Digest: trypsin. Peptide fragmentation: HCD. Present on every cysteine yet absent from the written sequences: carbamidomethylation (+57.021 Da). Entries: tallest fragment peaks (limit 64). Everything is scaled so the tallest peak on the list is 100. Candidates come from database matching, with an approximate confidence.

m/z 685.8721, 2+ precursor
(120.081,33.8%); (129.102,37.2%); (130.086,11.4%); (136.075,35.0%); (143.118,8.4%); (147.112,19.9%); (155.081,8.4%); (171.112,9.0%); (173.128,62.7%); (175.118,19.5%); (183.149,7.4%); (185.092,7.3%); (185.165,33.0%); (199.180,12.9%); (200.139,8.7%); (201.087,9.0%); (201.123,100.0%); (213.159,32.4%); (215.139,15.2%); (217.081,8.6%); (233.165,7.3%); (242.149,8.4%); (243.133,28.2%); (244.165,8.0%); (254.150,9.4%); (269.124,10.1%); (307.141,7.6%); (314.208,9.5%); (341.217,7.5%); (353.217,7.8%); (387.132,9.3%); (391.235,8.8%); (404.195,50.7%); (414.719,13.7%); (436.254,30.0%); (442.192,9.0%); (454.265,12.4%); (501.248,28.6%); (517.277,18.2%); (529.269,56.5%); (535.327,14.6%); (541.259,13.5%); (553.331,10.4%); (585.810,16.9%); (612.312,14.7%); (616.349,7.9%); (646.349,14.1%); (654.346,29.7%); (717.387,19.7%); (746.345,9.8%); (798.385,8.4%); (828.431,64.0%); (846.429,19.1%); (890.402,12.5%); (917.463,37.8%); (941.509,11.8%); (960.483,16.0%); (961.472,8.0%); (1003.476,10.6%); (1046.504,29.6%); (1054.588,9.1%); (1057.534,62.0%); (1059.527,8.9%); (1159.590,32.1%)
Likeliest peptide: TVLPGSEAVLPCK [firm]
Theoretical neutral mass: 1369.7275 Da
Explained intensity: 38%
Stretches of unproven order: T1-V2, G5-A8
Ions assigned:
147.11: y1 +K
307.14: y2 +C
404.20: y3 +P
517.28: y4 +L
616.35: y5 +V
960.48: y9
1057.53: y10 +P
529.27: y10++
585.81: y11++ +L
201.12: b2 +TV
314.21: b3 +L
129.10: y1-H2O
130.09: y1-NH3
173.13: a2
442.19: PGSEA internal
541.26: PGSEAV internal